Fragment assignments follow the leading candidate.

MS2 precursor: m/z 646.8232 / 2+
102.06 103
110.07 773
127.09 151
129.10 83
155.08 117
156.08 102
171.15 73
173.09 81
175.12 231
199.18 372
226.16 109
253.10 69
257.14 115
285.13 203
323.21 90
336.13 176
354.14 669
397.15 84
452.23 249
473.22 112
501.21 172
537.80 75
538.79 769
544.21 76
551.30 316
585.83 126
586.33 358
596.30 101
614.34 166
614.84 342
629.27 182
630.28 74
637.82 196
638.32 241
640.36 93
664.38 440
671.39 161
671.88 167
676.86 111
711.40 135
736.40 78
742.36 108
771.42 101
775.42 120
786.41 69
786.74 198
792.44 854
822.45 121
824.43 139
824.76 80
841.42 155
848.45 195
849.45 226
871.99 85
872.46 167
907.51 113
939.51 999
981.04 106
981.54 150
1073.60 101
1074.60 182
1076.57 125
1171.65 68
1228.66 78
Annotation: y1 175.12 | y3 452.23 | y4 551.30 | y5 664.38 | y6 792.44 | y7 939.51 | y8 1076.57 | y8++ 538.79 | y9++ 596.30 | b3 354.14 | b4 501.21 | b5 629.27 | b6 742.36 | b7 841.42 | y6-NH3 775.42 | b3-H2O 336.13 | a4 473.22 | precursor-H2O++ 637.82 | precursor-NH3++ 638.32 | int. DH 253.10 | int. HF-CO 257.14 | int. HF 285.13 | immonium H 110.07
Proposed sequence: TDHFQLVYNR, probability 99%
PTMs: none
Monoisotopic mass: 1291.6309 Da
Error: +0.7 ppm
Share of listed intensity explained: 57%
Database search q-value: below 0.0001
Protein match: Pilus assembly protein CpaE (SAMN02745219_02300, A0A1M6IE79)
Location: 180-189
Measured neutral mass: 1291.632 Da
Order taken from the database: Y8-N9
Further peaks fit a co-eluting peptide: LLDSGHFAVTAEIGPPKHASAHGIR/4 at m/z 646.10, with y6 640.36 | y7 711.40 | y8 848.45 | y10 1073.60

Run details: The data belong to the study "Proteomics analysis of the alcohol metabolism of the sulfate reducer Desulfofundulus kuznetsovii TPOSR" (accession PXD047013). This one is from Desulfofundulus sp. TPOSR. The digesting enzyme was trypsin. The mass spectrometer used was Orbitrap Exploris 480, with HCD as the fragmentation method.